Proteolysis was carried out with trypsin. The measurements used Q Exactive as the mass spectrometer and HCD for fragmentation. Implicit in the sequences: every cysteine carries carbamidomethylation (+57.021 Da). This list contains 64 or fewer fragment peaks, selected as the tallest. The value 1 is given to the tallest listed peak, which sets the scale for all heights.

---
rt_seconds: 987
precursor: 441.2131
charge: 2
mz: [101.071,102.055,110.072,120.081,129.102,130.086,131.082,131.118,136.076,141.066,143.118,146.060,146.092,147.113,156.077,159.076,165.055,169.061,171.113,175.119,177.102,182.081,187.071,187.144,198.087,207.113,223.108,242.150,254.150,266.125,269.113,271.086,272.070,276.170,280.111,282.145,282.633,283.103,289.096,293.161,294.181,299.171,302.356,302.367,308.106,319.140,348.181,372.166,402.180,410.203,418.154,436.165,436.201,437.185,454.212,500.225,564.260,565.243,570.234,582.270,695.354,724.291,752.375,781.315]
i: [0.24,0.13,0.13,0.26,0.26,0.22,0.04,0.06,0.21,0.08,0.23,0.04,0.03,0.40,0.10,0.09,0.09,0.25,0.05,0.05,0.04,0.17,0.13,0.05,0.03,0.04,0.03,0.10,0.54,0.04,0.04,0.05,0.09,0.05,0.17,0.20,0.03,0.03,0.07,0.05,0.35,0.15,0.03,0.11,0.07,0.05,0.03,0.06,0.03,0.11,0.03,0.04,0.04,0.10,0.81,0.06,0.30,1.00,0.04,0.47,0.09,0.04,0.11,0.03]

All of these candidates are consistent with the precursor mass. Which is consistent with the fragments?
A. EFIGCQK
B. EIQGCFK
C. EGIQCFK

C, i.e. EGIQCFK. Matched b and y fragment ions: 2 for A, 4 for B and 8 for C.

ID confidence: 99%
Explained peaks:
imm Q	101.071
a1	102.055
imm F	120.081
y1-H2O	129.102
y1-NH3	130.086
int(GI-CO)	143.118
y1	147.113
a2	159.076
b2-H2O	169.061
int(GI)	171.113
b2	187.071
int(IQ)	242.150
y2-H2O	276.170
int(CF-CO)	280.111
b3-H2O	282.145
int(QC)	289.096
y2	294.181
int(GIQ)	299.171
int(CF)	308.106
y5^2	348.181
int(IQC)	402.180
b4-H2O	410.203
int(QCF)	436.165
y3-H2O	436.201
y3-NH3	437.185
y3	454.212
y4-H2O	564.260
y4-NH3	565.243
b5-H2O	570.234
y4	582.270
y5	695.354
y6	752.375